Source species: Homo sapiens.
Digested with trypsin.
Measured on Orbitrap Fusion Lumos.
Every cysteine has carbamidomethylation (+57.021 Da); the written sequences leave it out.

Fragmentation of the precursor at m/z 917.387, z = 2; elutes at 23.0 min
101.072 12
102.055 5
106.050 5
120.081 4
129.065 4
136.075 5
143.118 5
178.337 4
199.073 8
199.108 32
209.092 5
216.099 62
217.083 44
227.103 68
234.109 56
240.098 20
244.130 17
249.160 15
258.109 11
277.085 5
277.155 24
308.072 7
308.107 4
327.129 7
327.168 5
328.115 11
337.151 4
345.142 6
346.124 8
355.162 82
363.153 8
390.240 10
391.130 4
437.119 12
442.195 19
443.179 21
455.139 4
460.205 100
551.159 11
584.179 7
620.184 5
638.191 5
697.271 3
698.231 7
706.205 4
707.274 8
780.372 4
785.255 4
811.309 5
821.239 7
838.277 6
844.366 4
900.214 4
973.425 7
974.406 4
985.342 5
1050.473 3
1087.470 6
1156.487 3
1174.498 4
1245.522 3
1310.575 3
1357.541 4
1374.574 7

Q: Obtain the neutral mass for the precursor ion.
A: 1832.759 Da. Working: subtract the proton mass 1.00728 from the m/z, then multiply by 2.

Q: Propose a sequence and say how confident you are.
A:
1. YLLFCM[Oxidation]ENSAEPEQS, very strong

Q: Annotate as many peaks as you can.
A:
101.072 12 imm(Q)
102.055 5 imm(E)
106.050 5 y1
120.081 4 imm(F)
129.065 4 n/a
136.075 5 imm(Y)
143.118 5 n/a
178.337 4 n/a
199.073 8 n/a
199.108 32 int. EP-CO
209.092 5 int. EP-H2O
216.099 62 y2-H2O
217.083 44 y2-NH3
227.103 68 int. EP
234.109 56 y2
240.098 20 int. EQ-H2O
244.130 17 n/a
249.160 15 a2
258.109 11 int. EQ
277.085 5 int. M[Oxidation]E
277.155 24 b2
308.072 7 int. CM[Oxidation]
308.107 4 int. FC
327.129 7 n/a
327.168 5 n/a
328.115 11 n/a
337.151 4 int. PEQ-H2O
345.142 6 y3-H2O
346.124 8 y3-NH3
355.162 82 int. PEQ
363.153 8 y3
390.240 10 b3
391.130 4 int. M[Oxidation]EN
437.119 12 int. CM[Oxidation]E
442.195 19 y4-H2O
443.179 21 y4-NH3
455.139 4 n/a
460.205 100 y4
551.159 11 int. CM[Oxidation]EN
584.179 7 n/a
620.184 5 n/a
638.191 5 n/a
697.271 3 n/a
698.231 7 n/a
706.205 4 n/a
707.274 8 n/a
780.372 4 b6-CH4SO
785.255 4 n/a
811.309 5 n/a
821.239 7 n/a
838.277 6 n/a
844.366 4 b6
900.214 4 n/a
973.425 7 b7
974.406 4 n/a
985.342 5 n/a
1050.473 3 n/a
1087.470 6 b8
1156.487 3 b9-H2O
1174.498 4 b9
1245.522 3 b10
1310.575 3 b11-CH4SO
1357.541 4 b11-NH3
1374.574 7 b11

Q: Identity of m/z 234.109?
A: At m/z 234.109 the ion is y2, which denotes the last 2 residues (QS), charge 1+.

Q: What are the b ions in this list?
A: b2, b3, b6, b7, b8, b9, b10 and b11.

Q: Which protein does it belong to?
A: Beta-lactoglobulin (LGB, P02754, Bos taurus), residues 118 to 132.

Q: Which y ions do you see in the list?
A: y1, y2, y3 and y4.